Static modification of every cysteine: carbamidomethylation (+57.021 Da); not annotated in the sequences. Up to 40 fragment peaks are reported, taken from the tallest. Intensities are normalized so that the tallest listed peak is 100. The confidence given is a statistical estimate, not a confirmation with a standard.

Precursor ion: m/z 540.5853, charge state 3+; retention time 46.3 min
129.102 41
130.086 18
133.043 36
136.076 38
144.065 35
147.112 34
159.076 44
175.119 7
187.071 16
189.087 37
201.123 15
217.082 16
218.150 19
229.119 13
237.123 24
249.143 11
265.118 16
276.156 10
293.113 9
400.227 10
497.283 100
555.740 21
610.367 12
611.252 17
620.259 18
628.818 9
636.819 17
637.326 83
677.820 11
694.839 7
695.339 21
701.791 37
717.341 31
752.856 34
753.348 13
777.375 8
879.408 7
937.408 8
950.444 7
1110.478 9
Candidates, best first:
#1 DACGGCFNKIPPQR (confidence 0.99)
Modifications: only the fixed ones; Error: -0.2 ppm; Measured neutral mass: 1618.734 Da
Assignments:
- 175.119: y1
- 400.227: y3
- 497.283: y4
- 249.143: y4^2+
- 610.367: y5
- 637.326: y11^2+
- 717.341: y12^2+
- 752.856: y13^2+
- 187.071: b2
- 628.818: y11-NH3^2+
- 159.076: a2
- 133.043: imm C(cam)

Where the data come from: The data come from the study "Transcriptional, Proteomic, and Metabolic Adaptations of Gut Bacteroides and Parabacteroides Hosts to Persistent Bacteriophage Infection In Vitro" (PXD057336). The protease used was trypsin. Which instrument and fragmentation? Orbitrap Exploris 480 and HCD.